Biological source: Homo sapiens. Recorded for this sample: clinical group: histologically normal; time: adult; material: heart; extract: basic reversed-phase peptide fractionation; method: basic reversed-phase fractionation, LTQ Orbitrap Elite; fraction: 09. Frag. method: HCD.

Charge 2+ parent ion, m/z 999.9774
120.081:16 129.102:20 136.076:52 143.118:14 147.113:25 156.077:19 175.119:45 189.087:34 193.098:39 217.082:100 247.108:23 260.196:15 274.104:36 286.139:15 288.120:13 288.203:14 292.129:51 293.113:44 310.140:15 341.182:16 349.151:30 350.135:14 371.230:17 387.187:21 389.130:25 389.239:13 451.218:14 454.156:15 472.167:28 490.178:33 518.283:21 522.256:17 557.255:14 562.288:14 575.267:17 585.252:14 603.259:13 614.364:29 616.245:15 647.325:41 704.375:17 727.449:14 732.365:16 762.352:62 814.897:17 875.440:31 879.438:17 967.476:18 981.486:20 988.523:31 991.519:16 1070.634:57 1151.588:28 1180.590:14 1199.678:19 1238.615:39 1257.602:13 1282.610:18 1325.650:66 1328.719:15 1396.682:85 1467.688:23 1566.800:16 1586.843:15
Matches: {"TDTDGIASSYLIDEEELK": 0.99}
Chemical formula: C85H135N19O36
Monoisotopic mass: 1997.9317 Da
Matched intensity: 54%
Bond coverage: 15 of 17
Organism: Homo sapiens
Measured neutral mass: 1997.940 Da
Identified fragments: y1-H2O+ (129.102), Imm-Y (136.076), y1+ (147.113), a2+ (189.087), b2+ (217.082), y2+ (260.196), internal TDG (274.104), internal DGI (286.139), y3-H2O+ (371.230), internal TDGI (387.187), internal DTDG (389.130), y3+ (389.239), internal SSYL (451.218), b5-H2O+ (472.167), b5+ (490.178), y4+ (518.283), a6+ (575.267), b6-H2O+ (585.252), b6+ (603.259), y5+ (647.325), y6+ (762.352), y7+ (875.440), y8+ (988.523), y9+ (1151.588), y10+ (1238.615), y11+ (1325.650), y12+ (1396.682), y14+ (1566.800)